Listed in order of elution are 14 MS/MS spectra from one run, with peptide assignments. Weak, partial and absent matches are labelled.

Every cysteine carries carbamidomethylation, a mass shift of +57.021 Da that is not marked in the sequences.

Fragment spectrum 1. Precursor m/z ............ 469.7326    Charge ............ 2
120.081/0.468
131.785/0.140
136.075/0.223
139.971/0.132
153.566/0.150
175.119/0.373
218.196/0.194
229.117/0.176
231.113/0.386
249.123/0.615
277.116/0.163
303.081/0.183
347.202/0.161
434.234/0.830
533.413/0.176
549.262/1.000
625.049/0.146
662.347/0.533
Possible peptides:
* EFIDSATR - 99%
Bonds covered: 5 of 7
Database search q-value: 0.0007
Labelled peaks: [(549.262, "y5"), (434.234, "y4"), (249.123, "a2"), (662.347, "y6"), (120.081, "F immonium"), (175.119, "y1"), (229.117, "int(ID)"), (277.116, "b2"), (347.202, "y3")]

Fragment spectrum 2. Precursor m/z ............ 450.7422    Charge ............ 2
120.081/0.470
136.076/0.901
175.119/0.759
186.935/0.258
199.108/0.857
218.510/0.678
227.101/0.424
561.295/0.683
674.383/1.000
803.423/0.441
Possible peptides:
* PELAEVSR - 95%
Bonds covered: 4 of 7
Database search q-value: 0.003
Labelled peaks: [(674.383, "y6"), (199.108, "a2"), (175.119, "y1"), (561.295, "y5"), (803.423, "y7"), (227.101, "b2")]

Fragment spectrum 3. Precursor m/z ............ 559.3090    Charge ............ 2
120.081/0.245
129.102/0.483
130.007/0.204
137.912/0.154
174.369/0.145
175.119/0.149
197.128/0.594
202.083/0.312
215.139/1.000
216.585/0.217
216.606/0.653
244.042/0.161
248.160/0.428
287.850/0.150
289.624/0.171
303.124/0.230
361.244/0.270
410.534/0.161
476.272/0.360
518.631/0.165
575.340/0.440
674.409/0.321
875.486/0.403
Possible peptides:
* ELSNVVDITK - 99%
Bonds covered: 6 of 9
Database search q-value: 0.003
Labelled peaks: [(215.139, "a2"), (129.102, "y1-H2O"), (575.340, "y5"), (248.160, "y2"), (875.486, "y8"), (476.272, "y4"), (674.409, "y6"), (202.083, "int(SN)"), (361.244, "y3")]

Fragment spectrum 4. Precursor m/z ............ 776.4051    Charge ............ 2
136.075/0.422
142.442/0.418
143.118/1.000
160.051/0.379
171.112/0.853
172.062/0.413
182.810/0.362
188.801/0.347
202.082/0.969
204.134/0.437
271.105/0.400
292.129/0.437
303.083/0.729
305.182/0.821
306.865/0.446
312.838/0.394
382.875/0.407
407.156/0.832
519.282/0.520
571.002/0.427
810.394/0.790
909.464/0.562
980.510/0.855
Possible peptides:
* GINSSIAVYQDVTGK - 99%
Bonds covered: 7 of 14
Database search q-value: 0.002
Labelled peaks: [(143.118, "a2"), (202.082, "int(NS)"), (980.510, "y9"), (171.112, "b2"), (407.156, "int(YQD)"), (305.182, "y3"), (810.394, "y7"), (909.464, "y8"), (519.282, "y5"), (292.129, "int(YQ)"), (204.134, "y2"), (136.075, "Y immonium")]

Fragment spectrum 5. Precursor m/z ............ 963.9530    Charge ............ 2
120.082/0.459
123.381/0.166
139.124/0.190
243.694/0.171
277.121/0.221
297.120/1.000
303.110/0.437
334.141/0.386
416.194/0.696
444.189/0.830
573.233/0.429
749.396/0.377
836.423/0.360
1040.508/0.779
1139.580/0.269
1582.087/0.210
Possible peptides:
* (-17.03)-QANFEGSAVGFSPSYQVR - 90%
Bonds covered: 7 of 17
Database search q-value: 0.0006
Labelled peaks: [(297.120, "b3"), (444.189, "b4"), (1040.508, "y9"), (416.194, "a4"), (120.082, "F immonium"), (573.233, "b5"), (334.141, "int(FEG)"), (749.396, "y6"), (836.423, "y7"), (1139.580, "y10"), (277.121, "int(FE)")]

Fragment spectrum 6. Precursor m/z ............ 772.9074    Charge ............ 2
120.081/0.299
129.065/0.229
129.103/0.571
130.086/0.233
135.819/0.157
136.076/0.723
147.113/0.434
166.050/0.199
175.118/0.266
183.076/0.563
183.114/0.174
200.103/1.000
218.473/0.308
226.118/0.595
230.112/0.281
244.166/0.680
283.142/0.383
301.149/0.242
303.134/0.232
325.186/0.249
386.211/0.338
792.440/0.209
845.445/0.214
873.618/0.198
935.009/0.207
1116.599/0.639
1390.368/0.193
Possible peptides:
* AQTQPQVSNFSLPK - 90%
Bonds covered: 6 of 13
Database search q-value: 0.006
Labelled peaks: [(200.103, "b2"), (244.166, "y2"), (1116.599, "y10"), (226.118, "int(QP)"), (129.103, "y1-H2O"), (183.076, "b2-NH3"), (147.113, "y1"), (283.142, "b3-H2O"), (120.081, "F immonium"), (230.112, "int(QT)"), (325.186, "int(PQV)"), (301.149, "b3"), (130.086, "y1-NH3"), (792.440, "y7")]

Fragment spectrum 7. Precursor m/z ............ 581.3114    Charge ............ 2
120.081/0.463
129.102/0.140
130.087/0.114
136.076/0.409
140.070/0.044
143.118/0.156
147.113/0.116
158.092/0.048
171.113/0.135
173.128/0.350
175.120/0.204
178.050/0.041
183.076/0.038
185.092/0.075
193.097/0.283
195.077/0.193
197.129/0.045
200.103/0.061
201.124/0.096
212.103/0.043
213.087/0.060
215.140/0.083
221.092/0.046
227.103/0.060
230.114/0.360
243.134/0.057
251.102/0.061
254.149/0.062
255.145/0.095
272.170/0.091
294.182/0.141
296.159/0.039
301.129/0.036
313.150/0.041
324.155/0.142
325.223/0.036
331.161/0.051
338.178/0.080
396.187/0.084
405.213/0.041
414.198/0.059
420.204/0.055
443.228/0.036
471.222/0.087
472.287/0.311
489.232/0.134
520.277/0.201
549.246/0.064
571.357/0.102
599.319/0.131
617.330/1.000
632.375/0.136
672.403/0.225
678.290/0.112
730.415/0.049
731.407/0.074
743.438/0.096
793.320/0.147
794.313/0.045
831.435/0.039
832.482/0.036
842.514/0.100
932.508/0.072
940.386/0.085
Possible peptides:
* TQTTIPPEFK - 99%
Bonds covered: 7 of 9
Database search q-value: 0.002
Labelled peaks: [(617.330, "y5"), (120.081, "F immonium"), (230.114, "b2"), (520.277, "y4"), (324.155, "int(PPE)"), (294.182, "y2"), (129.102, "y1-H2O"), (599.319, "y5-H2O"), (147.113, "y1"), (130.087, "y1-NH3"), (471.222, "int(PPEF)"), (932.508, "y8"), (213.087, "b2-NH3"), (414.198, "b4-H2O"), (331.161, "b3"), (730.415, "y6"), (212.103, "b2-H2O"), (313.150, "b3-H2O"), (405.213, "y3-H2O")]

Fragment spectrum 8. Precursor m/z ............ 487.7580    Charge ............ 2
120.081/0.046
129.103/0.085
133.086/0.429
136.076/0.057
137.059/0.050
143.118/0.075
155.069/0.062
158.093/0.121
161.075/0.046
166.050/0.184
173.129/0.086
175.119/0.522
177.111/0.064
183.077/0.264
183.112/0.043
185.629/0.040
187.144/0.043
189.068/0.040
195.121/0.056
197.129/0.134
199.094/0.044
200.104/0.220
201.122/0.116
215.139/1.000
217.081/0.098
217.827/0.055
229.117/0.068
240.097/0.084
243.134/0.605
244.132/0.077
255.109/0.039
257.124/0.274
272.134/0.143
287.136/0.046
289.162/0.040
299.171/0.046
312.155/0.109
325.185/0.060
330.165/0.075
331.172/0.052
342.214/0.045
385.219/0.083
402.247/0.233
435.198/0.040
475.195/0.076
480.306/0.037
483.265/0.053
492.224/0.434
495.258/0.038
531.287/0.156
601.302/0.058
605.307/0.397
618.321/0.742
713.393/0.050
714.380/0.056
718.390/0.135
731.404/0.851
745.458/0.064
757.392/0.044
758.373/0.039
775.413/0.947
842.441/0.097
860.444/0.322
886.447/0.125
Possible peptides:
* AQGLIGMER - 99%
Bonds covered: 6 of 8
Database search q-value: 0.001
Labelled peaks: [(775.413, "y7"), (175.119, "y1"), (492.224, "y4"), (605.307, "y5"), (257.124, "b3"), (183.077, "b2-NH3"), (200.104, "b2"), (718.390, "y6"), (886.447, "y8-NH3"), (158.093, "y1-NH3"), (240.097, "b3-NH3"), (475.195, "y4-NH3"), (287.136, "y2-NH3"), (299.171, "int(QGL)"), (435.198, "y3")]
Probably co-isolated: IEISELNR (2+, m/z 487.27): b2 243.134, y2 289.162, y3 402.247, y4 531.287, y5 618.321, y6 731.404, y7 860.444

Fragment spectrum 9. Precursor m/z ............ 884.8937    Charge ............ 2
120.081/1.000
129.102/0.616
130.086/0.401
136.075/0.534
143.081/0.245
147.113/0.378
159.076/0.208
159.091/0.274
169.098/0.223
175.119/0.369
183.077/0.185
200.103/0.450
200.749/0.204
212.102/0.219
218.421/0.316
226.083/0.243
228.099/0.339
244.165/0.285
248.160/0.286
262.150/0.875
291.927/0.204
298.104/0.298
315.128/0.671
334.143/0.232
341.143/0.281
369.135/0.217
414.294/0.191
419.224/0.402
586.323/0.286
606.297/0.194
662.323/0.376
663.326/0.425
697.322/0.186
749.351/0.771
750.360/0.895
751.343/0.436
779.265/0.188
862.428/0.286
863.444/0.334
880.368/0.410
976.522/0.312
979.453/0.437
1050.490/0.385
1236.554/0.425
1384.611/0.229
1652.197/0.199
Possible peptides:
* AQDAFDAAVETWSDSR - 99%
Bonds covered: 9 of 15
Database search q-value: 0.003
Labelled peaks: [(120.081, "F immonium"), (262.150, "y2"), (315.128, "b3"), (200.103, "b2"), (979.453, "y8"), (751.343, "y6"), (1236.554, "y11"), (880.368, "y7"), (1050.490, "y9"), (175.119, "y1"), (298.104, "b3-NH3"), (159.091, "W immonium"), (369.135, "b4-NH3"), (183.077, "b2-NH3")]

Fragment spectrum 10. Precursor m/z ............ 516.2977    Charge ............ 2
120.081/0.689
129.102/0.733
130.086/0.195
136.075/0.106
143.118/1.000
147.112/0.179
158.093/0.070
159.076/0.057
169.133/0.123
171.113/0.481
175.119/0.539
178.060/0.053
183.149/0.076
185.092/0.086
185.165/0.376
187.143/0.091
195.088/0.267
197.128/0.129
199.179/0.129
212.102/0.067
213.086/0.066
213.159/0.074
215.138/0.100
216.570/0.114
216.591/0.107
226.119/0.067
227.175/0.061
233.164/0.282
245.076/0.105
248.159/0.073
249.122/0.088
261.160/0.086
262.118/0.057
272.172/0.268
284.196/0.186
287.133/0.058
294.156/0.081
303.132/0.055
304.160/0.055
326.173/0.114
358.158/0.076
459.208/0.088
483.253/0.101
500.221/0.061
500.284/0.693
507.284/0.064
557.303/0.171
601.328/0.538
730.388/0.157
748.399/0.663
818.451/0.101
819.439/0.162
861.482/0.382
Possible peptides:
* GILFTPVER - 99%
Bonds covered: 6 of 8
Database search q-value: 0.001
Labelled peaks: [(143.118, "a2"), (500.284, "y4"), (120.081, "F immonium"), (748.399, "y6"), (175.119, "y1"), (601.328, "y5"), (171.113, "b2"), (861.482, "y7"), (233.164, "int(LF-CO)"), (284.196, "b3"), (730.388, "y6-H2O"), (197.128, "int(PV)"), (199.179, "int(IL-CO)"), (169.133, "int(PV-CO)"), (326.173, "int(PVE)"), (483.253, "y4-NH3"), (249.122, "int(FT)"), (261.160, "int(LF)"), (158.093, "y1-NH3"), (507.284, "precursor-H2O²⁺"), (227.175, "int(IL)"), (287.133, "y2-NH3"), (304.160, "y2")]

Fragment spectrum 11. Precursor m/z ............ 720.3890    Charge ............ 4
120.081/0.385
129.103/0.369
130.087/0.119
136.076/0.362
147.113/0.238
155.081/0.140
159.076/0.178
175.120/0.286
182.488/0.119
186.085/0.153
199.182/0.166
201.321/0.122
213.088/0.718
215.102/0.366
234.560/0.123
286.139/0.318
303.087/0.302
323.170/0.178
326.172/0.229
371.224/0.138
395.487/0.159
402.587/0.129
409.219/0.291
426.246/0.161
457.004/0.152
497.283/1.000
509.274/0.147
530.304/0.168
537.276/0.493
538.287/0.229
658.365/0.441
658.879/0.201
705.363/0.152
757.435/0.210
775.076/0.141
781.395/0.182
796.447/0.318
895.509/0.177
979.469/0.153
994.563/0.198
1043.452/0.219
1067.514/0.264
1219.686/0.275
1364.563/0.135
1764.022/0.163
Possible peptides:
* VTHAQPFTGQLPDLGPPQVVGNKPPQR - 90%
Bonds covered: 11 of 26
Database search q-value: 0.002
Labelled peaks: [(497.283, "y4"), (537.276, "b5"), (120.081, "F immonium"), (286.139, "int(DLG)"), (796.447, "y7"), (409.219, "b4"), (175.120, "y1"), (1219.686, "y11"), (1067.514, "b10"), (326.172, "int(LPD)"), (658.879, "y12²⁺"), (994.563, "y9"), (781.395, "b7"), (323.170, "int(PPQ)"), (895.509, "y8")]

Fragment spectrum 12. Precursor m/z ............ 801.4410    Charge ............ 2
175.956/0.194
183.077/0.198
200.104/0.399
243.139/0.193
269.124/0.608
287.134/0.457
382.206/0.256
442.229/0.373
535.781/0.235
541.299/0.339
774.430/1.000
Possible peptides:
* AQSIIDSLPGSSLVSK - 60%
* other - 40%
Labelled peaks: [(774.430, "y8"), (269.124, "b3-H2O"), (287.134, "b3"), (200.104, "b2"), (442.229, "int(PGSSL)"), (541.299, "int(PGSSLV)"), (382.206, "b4-H2O"), (183.077, "b2-NH3")]

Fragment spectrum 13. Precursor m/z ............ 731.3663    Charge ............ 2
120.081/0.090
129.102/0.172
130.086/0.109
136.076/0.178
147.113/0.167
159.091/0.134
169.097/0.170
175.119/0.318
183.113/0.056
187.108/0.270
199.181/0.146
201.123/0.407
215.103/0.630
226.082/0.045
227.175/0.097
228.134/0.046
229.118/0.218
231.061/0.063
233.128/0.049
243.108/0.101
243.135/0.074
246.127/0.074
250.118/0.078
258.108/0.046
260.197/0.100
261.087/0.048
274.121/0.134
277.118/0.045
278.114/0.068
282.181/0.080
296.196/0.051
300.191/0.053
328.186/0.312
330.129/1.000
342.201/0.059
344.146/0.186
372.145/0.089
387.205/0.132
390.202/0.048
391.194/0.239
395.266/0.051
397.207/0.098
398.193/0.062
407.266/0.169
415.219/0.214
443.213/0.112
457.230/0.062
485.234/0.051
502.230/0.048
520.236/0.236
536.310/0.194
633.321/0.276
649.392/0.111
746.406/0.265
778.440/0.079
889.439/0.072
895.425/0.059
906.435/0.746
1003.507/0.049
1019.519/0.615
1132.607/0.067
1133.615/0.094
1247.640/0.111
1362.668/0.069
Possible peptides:
* VDDILCLLESER - 99%
Bonds covered: 10 of 11
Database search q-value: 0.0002
Labelled peaks: [(330.129, "b3"), (906.435, "y7"), (215.103, "b2"), (1019.519, "y8"), (201.123, "int(DI-CO)"), (175.119, "y1"), (633.321, "y5"), (187.108, "a2"), (746.406, "y6"), (391.194, "y3"), (520.236, "y4"), (229.118, "int(DI)"), (415.219, "a4"), (344.146, "int(DDI)"), (199.181, "int(IL-CO)"), (274.121, "int(LC)"), (387.205, "int(ILC)"), (443.213, "b4"), (1247.640, "y10"), (227.175, "int(IL)"), (243.135, "int(LE)"), (246.127, "int(LC-CO)"), (1362.668, "y11"), (1132.607, "y9"), (231.061, "int(DD)"), (457.230, "int(DDIL)"), (342.201, "int(DIL)"), (502.230, "y4-H2O")]
Probably co-isolated: VDLLNQEIEFLK (2+, m/z 730.90): y1 147.113, y2 260.197, b3 328.186, y3 407.266, y4 536.310, y5 649.392, y9 1133.615

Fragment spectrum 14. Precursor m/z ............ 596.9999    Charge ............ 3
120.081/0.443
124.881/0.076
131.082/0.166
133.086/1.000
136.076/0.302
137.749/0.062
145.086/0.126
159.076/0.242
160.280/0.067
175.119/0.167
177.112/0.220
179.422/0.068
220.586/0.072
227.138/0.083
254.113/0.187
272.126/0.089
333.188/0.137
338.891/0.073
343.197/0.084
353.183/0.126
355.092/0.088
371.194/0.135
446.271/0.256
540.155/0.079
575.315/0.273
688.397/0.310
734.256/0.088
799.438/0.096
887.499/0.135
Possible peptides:
* SALPSSVLFAQLELTGR - 90%
Bonds covered: 7 of 16
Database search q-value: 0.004
Labelled peaks: [(120.081, "F immonium"), (688.397, "y6"), (575.315, "y5"), (446.271, "y4"), (159.076, "b2"), (254.113, "int(PSS-H2O)"), (175.119, "y1"), (131.082, "a2"), (333.188, "y3"), (371.194, "int(QLE)"), (887.499, "y8"), (353.183, "int(QLE-H2O)"), (799.438, "y7-NH3"), (272.126, "int(PSS)")]

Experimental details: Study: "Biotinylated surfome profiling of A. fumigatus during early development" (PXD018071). Organism: Aspergillus fumigatus CEA10. The proteins had been digested by trypsin. Analysis was carried out on Q Exactive HF.